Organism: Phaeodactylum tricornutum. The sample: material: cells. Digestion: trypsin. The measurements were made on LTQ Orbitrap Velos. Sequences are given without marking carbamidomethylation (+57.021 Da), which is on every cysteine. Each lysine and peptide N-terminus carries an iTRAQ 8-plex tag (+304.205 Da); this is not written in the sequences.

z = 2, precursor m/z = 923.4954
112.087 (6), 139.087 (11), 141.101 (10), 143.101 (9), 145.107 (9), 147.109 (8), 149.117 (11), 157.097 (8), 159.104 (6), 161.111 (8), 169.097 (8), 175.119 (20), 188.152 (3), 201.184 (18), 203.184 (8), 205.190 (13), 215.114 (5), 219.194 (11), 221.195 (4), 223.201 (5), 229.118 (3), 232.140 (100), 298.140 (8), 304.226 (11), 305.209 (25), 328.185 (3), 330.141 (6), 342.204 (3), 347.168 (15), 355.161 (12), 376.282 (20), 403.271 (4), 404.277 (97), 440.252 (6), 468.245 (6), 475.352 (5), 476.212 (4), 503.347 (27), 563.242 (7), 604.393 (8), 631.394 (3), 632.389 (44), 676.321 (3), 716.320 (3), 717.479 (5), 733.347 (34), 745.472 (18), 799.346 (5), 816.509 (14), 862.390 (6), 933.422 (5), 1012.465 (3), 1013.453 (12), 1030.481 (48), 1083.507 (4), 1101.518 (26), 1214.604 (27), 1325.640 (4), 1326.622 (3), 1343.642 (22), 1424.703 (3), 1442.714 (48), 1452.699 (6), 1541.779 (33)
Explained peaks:
ion	m/z
y1	175.119
y2	232.140
y3	347.168
y4	476.212
y5	563.242
y6	676.321
y7	733.347
y8	862.390
y9	933.422
y10	1030.481
y11	1101.518
y12	1214.604
y13	1343.642
y14	1442.714
b1	404.277
b2	503.347
b3	632.389
b4	745.472
b5	816.509
y2-NH3	215.114
y3-NH3	330.141
y7-NH3	716.320
y10-H2O	1012.465
y10-NH3	1013.453
y11-H2O	1083.507
y13-H2O	1325.640
y13-NH3	1326.622
y14-H2O	1424.703
a1	376.282
a2	475.352
a3	604.393
a4	717.479
int. AP-CO	141.101
int. AP	169.097
int. VE	229.118
int. PAE	298.140
int. VEL	342.204
int. PAEG	355.161
int. PAEGL	468.245
imm R-NH3	112.087
Proposed peptide: VVELAPAEGLSEDGR
Estimated probability: 99%
Modified residues: only the fixed ones
Monoisotopic mass: 1844.9787 Da
Precursor mass error: -1.3 ppm
Bond coverage: 14 of 14
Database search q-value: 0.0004
Neutral mass: 1844.976 Da
Order not fixed by the main ion series: none